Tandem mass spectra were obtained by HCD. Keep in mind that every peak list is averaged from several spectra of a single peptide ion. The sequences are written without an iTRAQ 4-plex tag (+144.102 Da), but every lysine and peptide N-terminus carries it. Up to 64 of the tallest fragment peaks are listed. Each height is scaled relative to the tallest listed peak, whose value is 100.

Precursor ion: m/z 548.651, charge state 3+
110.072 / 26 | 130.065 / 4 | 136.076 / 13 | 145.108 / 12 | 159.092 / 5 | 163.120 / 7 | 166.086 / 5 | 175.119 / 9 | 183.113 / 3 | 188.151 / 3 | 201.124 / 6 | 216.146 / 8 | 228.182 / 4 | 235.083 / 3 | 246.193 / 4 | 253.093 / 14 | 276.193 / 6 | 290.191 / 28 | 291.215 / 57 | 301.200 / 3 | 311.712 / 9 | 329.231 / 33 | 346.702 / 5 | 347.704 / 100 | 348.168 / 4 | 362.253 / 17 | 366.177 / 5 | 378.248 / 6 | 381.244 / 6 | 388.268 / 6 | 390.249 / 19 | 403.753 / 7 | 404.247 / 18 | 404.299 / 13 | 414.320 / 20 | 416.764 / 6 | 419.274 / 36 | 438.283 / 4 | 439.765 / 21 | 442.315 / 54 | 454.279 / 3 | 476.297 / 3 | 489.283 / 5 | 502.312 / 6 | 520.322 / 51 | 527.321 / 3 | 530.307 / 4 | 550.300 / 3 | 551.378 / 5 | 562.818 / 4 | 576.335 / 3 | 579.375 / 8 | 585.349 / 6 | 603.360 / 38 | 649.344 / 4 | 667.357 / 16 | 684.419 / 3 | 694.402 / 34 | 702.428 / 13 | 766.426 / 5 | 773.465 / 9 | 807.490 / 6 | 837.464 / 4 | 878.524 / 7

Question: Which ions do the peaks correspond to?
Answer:
291.22  y(1) +K
362.25  y(2) +A
419.27  y(3) +G
520.32  y(4) +T
667.36  y(5) +M[Oxidation]
766.43  y(6) +V
837.46  y(7) +A
216.15  b(1) +A
329.23  b(2) +L
442.32  b(3) +I
579.38  b(4) +H
290.19  b(4)++
694.40  b(5) +D
347.70  b(5)++
807.49  b(6) +I
404.25  b(6)++
878.52  b(7) +A
439.77  b(7)++
562.82  b(9)++ +VM[Oxidation]
502.31  y(4)-H2O
603.36  y(5)-CH4SO
649.34  y(5)-H2O
702.43  y(6)-CH4SO
773.47  y(7)-CH4SO
188.15  a(1)
414.32  a(3)
551.38  a(4)
527.32  precursor-CH4SO+++
253.09  int. HD
366.18  int. IHD
110.07  imm H
145.11  tag ion

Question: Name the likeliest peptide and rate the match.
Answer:
- ALIHDIAVM[Oxidation]TGAK (0.99)

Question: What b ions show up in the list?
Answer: b1, b2, b3, b4, b5, b6, b7 and b9.